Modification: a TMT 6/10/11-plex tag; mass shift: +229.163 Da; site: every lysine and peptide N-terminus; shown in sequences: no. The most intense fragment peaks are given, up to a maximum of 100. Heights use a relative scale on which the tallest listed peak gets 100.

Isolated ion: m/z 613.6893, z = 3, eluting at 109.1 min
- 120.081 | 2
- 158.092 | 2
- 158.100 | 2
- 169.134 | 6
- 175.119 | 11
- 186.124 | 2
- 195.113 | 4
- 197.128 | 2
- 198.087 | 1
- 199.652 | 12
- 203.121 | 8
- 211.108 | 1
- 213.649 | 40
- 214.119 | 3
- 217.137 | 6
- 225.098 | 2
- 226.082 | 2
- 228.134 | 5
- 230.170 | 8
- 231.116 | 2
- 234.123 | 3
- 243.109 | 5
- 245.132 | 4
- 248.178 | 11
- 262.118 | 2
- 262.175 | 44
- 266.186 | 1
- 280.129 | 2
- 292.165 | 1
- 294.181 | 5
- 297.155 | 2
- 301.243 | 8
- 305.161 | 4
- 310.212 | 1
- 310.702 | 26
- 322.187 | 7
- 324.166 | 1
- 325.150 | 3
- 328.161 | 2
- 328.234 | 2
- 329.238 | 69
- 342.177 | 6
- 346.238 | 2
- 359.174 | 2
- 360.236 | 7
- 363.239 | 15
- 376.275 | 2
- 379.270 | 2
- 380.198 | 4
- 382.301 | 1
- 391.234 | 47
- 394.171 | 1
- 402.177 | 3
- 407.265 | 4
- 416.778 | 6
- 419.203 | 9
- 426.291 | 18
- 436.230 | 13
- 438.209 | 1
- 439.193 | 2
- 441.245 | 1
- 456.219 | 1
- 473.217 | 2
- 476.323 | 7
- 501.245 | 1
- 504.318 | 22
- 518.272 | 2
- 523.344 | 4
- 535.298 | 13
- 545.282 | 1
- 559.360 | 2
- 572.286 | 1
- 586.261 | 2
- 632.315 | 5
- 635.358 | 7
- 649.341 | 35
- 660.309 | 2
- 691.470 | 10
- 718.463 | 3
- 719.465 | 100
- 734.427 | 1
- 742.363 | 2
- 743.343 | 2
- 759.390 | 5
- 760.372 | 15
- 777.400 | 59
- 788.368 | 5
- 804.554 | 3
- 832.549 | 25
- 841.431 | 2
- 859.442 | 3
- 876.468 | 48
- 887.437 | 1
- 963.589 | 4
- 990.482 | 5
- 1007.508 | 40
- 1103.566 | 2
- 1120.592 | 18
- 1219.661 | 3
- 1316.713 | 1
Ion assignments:
| m/z | ion |
|---|---|
| 175.119 | y1 +R |
| 322.187 | y2 +F |
| 436.230 | y3 +N |
| 535.298 | y4 +V |
| 649.341 | y5 +N |
| 777.400 | y6 +Q |
| 876.468 | y7 +V |
| 1007.508 | y8 +M |
| 1120.592 | y9 +I |
| 1219.661 | y10 +V |
| 1316.713 | y11 +P |
| 329.238 | b1 +V |
| 426.291 | b2 +P |
| 523.344 | b3 +P |
| 719.465 | b5 +PV |
| 832.549 | b6 +I |
| 963.589 | b7 +M |
| 158.092 | y1-NH3 |
| 305.161 | y2-NH3 |
| 419.203 | y3-NH3 |
| 518.272 | y4-NH3 |
| 632.315 | y5-NH3 |
| 760.372 | y6-NH3 |
| 859.442 | y7-NH3 |
| 990.482 | y8-NH3 |
| 1103.566 | y9-NH3 |
| 301.243 | a1 |
| 691.470 | a5 |
| 804.554 | a6 |
| 169.134 | int. PV-CO |
| 186.124 | int. NV-CO |
| 195.113 | int. PP |
| 197.128 | int. PV |
| 203.121 | int. MV-CO |
| 214.119 | int. NV |
| 217.137 | int. IM-CO |
| 228.134 | int. VQ |
| 231.116 | int. MV |
| 234.123 | int. NF-CO |
| 243.109 | int. QN |
| 245.132 | int. IM |
| 262.118 | int. NF |
| 292.165 | int. PPP |
| 294.181 | int. PPV |
| 310.212 | int. PVI |
| 328.161 | int. NVN |
| 342.177 | int. VQN |
| 359.174 | int. MVQ |
| 391.234 | int. PPPV |
| 407.265 | int. PPVI |
| 441.245 | int. VQNV |
| 456.219 | int. QNVN |
| 473.217 | int. MVQN |
| 504.318 | int. PPPVI |
| 635.358 | int. PPPVIM |
| 120.081 | imm. F |
| 230.170 | intact tag |
First choice: VPPPVIMVQNVNFR (almost certain)
PTMs: only the fixed ones
Monoisotopic mass: 1838.0440 Da
Precursor error: +1.2 ppm
Share of listed intensity explained: 75%
Bonds covered: 13 of 13
Measured neutral mass: 1838.046 Da
Stretches of unproven order: none

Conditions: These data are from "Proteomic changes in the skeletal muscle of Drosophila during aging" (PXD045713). The sample was prepared from Drosophila melanogaster. Experimental condition: run type: fraction series; strain: w1118; material: thorax (skeletal muscle), male; mixed conditions: age 1 week and 8 weeks; fraction: 12. The enzyme used for digestion was trypsin. Spectra were recorded on Orbitrap Fusion using HCD fragmentation.